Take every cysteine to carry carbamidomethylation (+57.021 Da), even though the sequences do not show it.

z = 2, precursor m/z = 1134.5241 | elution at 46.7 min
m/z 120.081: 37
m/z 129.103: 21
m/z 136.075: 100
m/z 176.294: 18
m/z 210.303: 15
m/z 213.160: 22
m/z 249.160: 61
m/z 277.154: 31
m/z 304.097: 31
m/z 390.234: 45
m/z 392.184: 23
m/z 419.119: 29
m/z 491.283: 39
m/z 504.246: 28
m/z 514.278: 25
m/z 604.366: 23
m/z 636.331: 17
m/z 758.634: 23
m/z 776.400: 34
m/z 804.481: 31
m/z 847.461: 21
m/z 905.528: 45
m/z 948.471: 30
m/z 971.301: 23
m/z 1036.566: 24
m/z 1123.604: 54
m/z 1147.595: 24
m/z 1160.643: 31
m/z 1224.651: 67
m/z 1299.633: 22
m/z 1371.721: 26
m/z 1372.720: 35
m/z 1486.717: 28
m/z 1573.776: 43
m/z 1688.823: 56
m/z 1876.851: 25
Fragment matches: imm F 120.08 | y1-H2O 129.10 | imm Y 136.08 | a2 249.16 | b2 277.15 | internal-DGM 304.10 | y4 390.23 | b3 392.18 | internal-DGMD 419.12 | y5 491.28 | y6 604.37 | y8 804.48 | y9 905.53 | y10 1036.57 | y11 1123.60 | y12 1224.65 | y13 1371.72 | y13 iso1 1372.72 | y15 1573.78 | y16 1688.82 | y18 1876.85
Match: YLDGMDSDFTSMTSLLTGSVK - 99%
Formula: C97H154N22O36S2
Bonds covered: 13 of 20
Precursor neutral mass: 2267.034 Da

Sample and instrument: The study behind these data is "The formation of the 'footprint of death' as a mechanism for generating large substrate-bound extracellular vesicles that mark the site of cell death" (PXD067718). The sample analysed here came from Homo sapiens. Sample conditions: strain: A431; treatment: BH3-mimetic cocktail (ABT-737 plus S63845); dose: 2.5 µM ABT-737, 0.5 µM S63845. Proteins were digested with trypsin. MS instrument: Orbitrap Eclipse | fragmentation: HCD.